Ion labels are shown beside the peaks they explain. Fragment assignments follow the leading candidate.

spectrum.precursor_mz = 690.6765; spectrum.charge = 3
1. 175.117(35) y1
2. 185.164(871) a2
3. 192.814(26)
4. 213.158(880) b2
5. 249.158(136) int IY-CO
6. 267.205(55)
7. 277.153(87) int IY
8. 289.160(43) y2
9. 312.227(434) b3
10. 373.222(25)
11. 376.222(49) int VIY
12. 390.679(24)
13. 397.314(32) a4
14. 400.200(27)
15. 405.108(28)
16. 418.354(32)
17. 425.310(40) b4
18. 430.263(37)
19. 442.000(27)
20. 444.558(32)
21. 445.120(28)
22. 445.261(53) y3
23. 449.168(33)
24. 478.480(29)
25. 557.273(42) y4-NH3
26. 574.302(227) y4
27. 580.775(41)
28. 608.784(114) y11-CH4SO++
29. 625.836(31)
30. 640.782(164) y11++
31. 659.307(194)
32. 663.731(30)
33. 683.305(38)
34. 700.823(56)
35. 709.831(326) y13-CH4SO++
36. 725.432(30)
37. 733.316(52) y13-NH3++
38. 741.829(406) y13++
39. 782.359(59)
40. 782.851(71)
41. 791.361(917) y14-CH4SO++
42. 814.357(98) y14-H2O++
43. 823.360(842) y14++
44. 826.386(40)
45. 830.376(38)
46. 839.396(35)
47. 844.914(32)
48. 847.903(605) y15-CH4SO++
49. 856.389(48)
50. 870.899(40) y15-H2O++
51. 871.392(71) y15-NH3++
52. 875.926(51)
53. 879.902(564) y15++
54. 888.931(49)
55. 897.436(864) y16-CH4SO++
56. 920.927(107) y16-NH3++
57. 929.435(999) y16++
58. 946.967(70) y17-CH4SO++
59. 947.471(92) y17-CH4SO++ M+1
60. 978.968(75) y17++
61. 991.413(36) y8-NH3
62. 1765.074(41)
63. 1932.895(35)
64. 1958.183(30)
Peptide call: IVVIYTTGSQATM[+15.9949]DERNR - 99%
Modified residues: oxidation on M13; Chemical formula: C86H144N26O31S; Theoretical neutral mass: 2069.0212 Da; Precursor error: -6.5 ppm; Intensity explained: 87%; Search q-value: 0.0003; Observed mass: 2069.008 Da

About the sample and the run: Enzymatic digestion was performed using trypsin. Fragment spectra were generated by HCD and measured on Orbitrap Fusion Lumos.